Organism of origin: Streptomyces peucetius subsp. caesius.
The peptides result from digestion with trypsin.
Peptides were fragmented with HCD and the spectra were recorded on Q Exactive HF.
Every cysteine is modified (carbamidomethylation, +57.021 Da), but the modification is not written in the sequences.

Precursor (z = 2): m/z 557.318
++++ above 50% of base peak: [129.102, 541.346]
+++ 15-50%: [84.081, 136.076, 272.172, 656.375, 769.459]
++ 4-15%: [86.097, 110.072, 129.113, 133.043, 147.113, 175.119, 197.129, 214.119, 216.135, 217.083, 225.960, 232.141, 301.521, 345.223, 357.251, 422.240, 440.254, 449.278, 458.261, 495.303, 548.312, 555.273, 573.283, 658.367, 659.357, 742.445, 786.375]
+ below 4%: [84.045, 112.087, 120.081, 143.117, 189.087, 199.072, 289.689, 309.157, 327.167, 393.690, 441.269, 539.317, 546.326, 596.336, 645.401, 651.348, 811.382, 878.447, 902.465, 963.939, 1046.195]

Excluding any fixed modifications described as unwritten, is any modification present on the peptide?
None to report.

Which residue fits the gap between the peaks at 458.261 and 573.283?
The residue matching the gap of 115.022 is aspartate (D), residue mass 115.027.

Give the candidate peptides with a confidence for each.
ESKLDPVIGR, probability 99%

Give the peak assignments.
* 175.119 = y1
* 232.141 = y2
* 345.223 = y3
* 541.346 = y5
* 656.375 = y6
* 769.459 = y7
* 449.278 = y8++
* 217.083 = b2
* 458.261 = b4
* 573.283 = b5
* 199.072 = b2-H2O
* 327.167 = b3-H2O
* 440.254 = b4-H2O
* 555.273 = b5-H2O
* 189.087 = a2
* 548.312 = p-H2O++
* 197.129 = int. PV
* 216.135 = int. SK
* 84.045 = Imm-E-H2O
* 84.081 = Imm-K-NH3
* 86.097 = Imm-L/I
* 112.087 = Imm-R-NH3
* 129.113 = Imm-R

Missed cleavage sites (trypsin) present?
1 missed, following K3.

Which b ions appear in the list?
b2, b4 and b5.

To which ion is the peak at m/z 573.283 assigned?
That peak, m/z 573.283, is b5: the first 5 residues (ESKLD), charge 1+.